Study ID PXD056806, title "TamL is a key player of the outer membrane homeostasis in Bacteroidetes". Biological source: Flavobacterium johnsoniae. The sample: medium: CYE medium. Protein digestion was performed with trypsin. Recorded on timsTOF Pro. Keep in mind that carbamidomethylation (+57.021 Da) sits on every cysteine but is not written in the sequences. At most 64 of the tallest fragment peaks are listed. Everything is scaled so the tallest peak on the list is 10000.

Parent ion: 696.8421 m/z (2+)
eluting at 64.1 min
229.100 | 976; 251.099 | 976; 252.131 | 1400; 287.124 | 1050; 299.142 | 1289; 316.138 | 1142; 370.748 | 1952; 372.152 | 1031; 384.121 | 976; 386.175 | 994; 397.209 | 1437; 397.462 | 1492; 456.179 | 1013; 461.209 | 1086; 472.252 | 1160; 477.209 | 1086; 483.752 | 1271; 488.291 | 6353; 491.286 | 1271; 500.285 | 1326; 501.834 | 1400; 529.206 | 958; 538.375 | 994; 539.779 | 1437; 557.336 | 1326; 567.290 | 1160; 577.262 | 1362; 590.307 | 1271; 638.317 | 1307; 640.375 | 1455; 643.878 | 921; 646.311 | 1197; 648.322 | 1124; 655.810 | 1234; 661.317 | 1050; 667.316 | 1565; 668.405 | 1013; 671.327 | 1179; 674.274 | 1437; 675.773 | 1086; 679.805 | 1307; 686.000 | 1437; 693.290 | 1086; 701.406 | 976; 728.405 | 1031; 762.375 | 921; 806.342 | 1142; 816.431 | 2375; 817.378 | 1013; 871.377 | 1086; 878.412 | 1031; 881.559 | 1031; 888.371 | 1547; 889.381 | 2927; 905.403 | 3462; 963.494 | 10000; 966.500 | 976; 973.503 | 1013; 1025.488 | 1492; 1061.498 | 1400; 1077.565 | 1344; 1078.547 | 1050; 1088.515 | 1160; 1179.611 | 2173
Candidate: VDTNFDNVPMLK
Probability: 90%
Modified residues: none | Chemical formula: C61H97N15O20S | Calculated monoisotopic mass: 1391.6755 Da | Share of listed intensity explained: 30% | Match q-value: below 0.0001 | Protein match: L-amino acid N-acyltransferase YncA (SAMN05444388_102455, A0A1M5JCR4) | Location: 133-144 | Order taken from the database: V1-N4, P9-K12
Marked peaks: y4+ 488.291; b5+ 577.262; b6-H2O+ 674.274; y6+ 701.406; b7+ 806.342; y7+ 816.431; b8-NH3+ 888.371; b8+ 905.403; y8+ 963.494